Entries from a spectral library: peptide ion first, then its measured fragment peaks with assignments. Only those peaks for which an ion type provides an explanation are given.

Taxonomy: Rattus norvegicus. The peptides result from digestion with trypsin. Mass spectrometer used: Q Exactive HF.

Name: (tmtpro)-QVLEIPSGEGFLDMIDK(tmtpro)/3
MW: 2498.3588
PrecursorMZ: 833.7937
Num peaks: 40
120.081 10 imm F
157.097 1 internal-PS-CO
177.102 2 internal-GF-CO
185.092 3 internal-PS
187.071 2 internal-GE
205.097 2 internal-GF
224.103 3 internal-PSG-H2O
242.114 2 internal-PSG
244.093 2 internal-GEG
305.215 4 tag ion
360.159 2 internal-LDM
371.156 11 internal-PSGE
376.187 2 internal-FLD
428.178 9 internal-PSGEG
433.209 2 internal-GFLD
433.273 9 b1
451.320 21 y1
504.347 2 a2
532.342 14 b2
566.347 46 y2
575.246 7 internal-PSGEGF
645.426 17 b3
679.431 23 y3
746.474 5 a4
774.468 84 b4
810.471 14 y4
859.558 7 a5
869.539 3 b5-H2O
887.552 100 b5
907.485 2 y5-H2O
925.499 22 y5
1038.583 10 y6
1071.638 4 b7
1128.658 2 b8
1185.650 2 y7
1242.673 3 y8
1257.702 4 b9
1314.723 6 b10
1461.792 1 b11
1612.822 5 y12
Estimated confidence: 99%

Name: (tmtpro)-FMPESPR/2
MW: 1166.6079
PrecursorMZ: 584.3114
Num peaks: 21
112.087 3 imm R-NH3
158.092 4 y1-NH3
175.119 11 y1
255.145 22 y2-NH3
272.172 13 y2
305.214 3 tag ion
314.135 6 internal-PES
342.177 9 y3-NH3
359.204 24 y3
424.288 5 a1
452.283 20 b1
555.328 3 a2
568.272 12 y5-NH3
699.312 3 y6-NH3
716.339 9 y6
781.424 5 a4
809.418 16 b4
868.454 2 a5
878.439 2 b5-H2O
896.450 9 b5
1167.614 100 prec
Estimated confidence: 98%

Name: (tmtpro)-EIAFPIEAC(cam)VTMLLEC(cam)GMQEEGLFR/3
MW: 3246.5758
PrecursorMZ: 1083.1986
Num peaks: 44
120.081 5 imm F
175.119 9 y1
183.149 4 internal-PI-CO
201.123 2 internal-VT
211.144 3 internal-PI
232.075 3 internal-AC(cam)
233.096 2 internal-TM
322.188 8 y2
340.187 16 internal-PIE
343.144 12 internal-C(cam)VT-H2O
361.154 4 internal-C(cam)VT
411.224 6 internal-PIEA
434.257 4 b1
435.272 2 y3
492.293 14 y4
547.341 6 b2
571.256 3 internal-PIEAC(cam)
618.378 23 b3
621.336 8 y5
737.452 5 a4
750.378 9 y6
765.447 100 b4
861.412 2 y7-NH3
862.499 14 b5
878.437 9 y7
947.590 3 a6
975.584 31 b6
1009.477 7 y8
1066.499 25 y9
1104.627 43 b7
1175.664 47 b8
1209.504 3 y10-NH3
1226.530 33 y10
1335.694 10 b9
1337.558 7 y11-H2O
1355.573 38 y11
1434.763 5 b10
1468.657 32 y12
1517.800 13 b11-H2O
1535.811 22 b11
1581.741 16 y13
1648.839 3 b12-H2O
1712.781 7 y14
1813.830 10 y15
Estimated confidence: 99%

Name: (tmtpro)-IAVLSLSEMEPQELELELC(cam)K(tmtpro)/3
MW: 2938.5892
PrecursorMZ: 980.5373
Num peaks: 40
215.139 4 internal-EL-CO
226.119 30 internal-PQ
243.134 8 internal-EL
258.108 6 internal-QE
261.090 6 internal-EM
305.214 7 tag ion
337.151 7 internal-EPQ-H2O
355.161 46 internal-EPQ
418.299 17 b1
451.321 36 y1
468.245 15 internal-PQEL
489.335 16 b2
588.404 40 b3
597.288 20 internal-PQELE
611.351 66 y2
701.489 49 b4
710.372 7 internal-PQELEL
724.435 50 y3
770.510 33 b5-H2O
788.520 42 b5
835.467 6 y4-H2O
853.477 44 y4
883.593 35 b6-H2O
901.604 19 b6
966.562 31 y5
970.625 24 b7-H2O
988.637 21 b7
1077.594 5 y6-H2O
1095.604 25 y6
1099.668 30 b8-H2O
1117.680 31 b8
1208.689 15 y7
1220.725 5 a9
1248.721 28 b9
1337.731 8 y8
1349.769 7 a10
1359.754 5 b10-H2O
1377.763 100 b10
1562.843 33 y10
1731.917 10 b13
Estimated confidence: 99%